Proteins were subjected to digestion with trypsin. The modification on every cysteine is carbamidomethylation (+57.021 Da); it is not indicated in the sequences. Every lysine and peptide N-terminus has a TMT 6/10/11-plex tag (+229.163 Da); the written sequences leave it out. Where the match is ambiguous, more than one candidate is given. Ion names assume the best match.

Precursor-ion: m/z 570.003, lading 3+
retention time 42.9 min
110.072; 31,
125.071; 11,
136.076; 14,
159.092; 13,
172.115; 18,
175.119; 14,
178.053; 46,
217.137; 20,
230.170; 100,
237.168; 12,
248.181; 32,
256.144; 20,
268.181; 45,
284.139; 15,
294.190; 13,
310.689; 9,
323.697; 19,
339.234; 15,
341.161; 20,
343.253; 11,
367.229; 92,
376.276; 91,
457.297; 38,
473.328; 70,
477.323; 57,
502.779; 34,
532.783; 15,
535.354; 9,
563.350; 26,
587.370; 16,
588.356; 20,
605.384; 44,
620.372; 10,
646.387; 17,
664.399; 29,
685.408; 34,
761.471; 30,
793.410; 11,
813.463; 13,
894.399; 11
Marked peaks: 110.07 immonium H, 159.09 immonium W, 230.17 cleaved tag, 256.14 internal-PW-CO, 284.14 internal-PW, 294.19 y3-H2O²⁺, 323.70 b4-H2O²⁺, 339.23 a1, 341.16 internal-PWG, 367.23 b1, 376.28 y1, 477.32 y2, 502.78 b7²⁺, 535.35 a3, 563.35 b3, 587.37 y3-H2O, 588.36 y3-NH3, 605.38 y3, 646.39 b4-H2O, 664.40 b4, 761.47 y5
Interpretation: HPVTPWGVQTK (secure)
PTMs: only the fixed ones; Share of listed intensity explained: 62%; Bond coverage: 8 of 10; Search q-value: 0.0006; Precursor neutral mass: 1706.987 Da; Order taken from the database: P2-V3, P5-W6